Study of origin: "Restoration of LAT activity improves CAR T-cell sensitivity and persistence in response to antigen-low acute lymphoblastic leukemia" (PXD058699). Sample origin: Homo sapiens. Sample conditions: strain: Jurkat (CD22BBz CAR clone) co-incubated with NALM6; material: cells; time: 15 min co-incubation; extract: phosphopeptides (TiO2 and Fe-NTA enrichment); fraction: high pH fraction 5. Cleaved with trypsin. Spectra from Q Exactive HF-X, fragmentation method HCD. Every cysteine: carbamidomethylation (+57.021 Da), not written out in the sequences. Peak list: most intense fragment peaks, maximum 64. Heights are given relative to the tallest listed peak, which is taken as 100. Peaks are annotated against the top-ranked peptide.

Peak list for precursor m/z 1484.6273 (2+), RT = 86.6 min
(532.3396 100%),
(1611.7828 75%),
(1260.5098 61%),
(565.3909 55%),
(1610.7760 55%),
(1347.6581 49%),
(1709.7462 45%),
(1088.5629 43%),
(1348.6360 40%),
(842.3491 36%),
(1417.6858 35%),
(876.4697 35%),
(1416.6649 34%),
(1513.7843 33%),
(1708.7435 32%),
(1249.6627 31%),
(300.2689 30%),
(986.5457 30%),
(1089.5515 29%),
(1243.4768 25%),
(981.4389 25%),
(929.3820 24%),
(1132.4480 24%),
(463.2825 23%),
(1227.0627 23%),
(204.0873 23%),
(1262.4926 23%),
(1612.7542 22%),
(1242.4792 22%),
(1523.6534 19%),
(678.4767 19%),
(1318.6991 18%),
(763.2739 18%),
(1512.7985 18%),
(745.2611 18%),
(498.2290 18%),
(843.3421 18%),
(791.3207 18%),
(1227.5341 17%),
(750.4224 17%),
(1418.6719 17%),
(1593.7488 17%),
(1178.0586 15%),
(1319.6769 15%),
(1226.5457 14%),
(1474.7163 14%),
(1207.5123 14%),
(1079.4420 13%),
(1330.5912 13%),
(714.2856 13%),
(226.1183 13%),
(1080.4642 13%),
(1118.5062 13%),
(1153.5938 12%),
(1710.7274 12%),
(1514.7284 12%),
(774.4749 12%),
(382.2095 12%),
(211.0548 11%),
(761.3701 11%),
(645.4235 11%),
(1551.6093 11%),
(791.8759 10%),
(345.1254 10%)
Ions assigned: internal SPC 345.1254, internal PANV 382.2095, internal PSGQQ 498.2290, y5 532.3396, y6 645.4235, b7-H2O 745.2611, b7 763.2739, y7 774.4749, y9 986.5457, b11 1132.4480, y23-H3PO4²⁺ 1226.5457, b12-H2O 1242.4792, b12-NH3 1243.4768, y12-H3PO4 1249.6627, b12 1260.5098, y12 1347.6581, y13-H3PO4 1416.6649, b15-H3PO4 1523.6534, y15-H3PO4 1610.7760, y15-H3PO4+i 1611.7828, y15 1708.7435, y15+i 1709.7462
Peptide call: MAESPCSPSGQQPPS[Phospho]PPS[Phospho]PDELPANVK[Label:2H(4)], 90%
Precursor mass error: +1.0 ppm | Intensity explained: 45% | Bonds covered: 8 of 26 | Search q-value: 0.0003 | Organism: Homo sapiens | Precursor neutral mass: 2967.240 Da | Residues whose order the peaks leave open: M1-S7, P8-Q11, P13-S15, P16-S18, P19-D20, P23-K27